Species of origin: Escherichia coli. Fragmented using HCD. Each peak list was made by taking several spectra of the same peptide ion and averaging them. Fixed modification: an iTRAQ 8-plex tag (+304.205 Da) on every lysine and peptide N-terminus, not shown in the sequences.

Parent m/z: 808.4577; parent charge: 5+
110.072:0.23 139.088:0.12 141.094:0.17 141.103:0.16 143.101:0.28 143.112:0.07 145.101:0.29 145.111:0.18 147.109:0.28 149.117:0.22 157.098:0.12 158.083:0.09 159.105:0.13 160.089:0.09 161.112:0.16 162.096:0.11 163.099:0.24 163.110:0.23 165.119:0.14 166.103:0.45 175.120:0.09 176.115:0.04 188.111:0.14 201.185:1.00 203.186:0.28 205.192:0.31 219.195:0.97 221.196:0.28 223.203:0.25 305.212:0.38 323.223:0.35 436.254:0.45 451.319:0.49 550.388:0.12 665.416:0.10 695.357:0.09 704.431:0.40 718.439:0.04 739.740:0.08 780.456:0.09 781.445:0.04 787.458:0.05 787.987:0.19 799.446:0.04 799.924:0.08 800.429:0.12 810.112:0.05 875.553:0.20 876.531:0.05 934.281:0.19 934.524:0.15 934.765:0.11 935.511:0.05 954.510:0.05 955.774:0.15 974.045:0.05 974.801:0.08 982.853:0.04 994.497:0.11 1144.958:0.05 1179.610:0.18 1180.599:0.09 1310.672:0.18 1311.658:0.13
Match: MAGMAIDGKDKGEAENEAKPIDVK
Match confidence: 0.90
Mods: only the fixed ones; Formula: C140[13C]35H297N44[15N]5O53S2; Bonds covered: 9 of 23
Marked peaks: 305.212 is tag ion, 436.254 is b1+, 451.319 is y1+, 550.388 is y2+, 665.416 is y3+, 695.357 is b4+, 739.740 is b13+++, 799.924 is b10++, 800.429 is b10++ M+1, 875.553 is y5+, 994.497 is b7+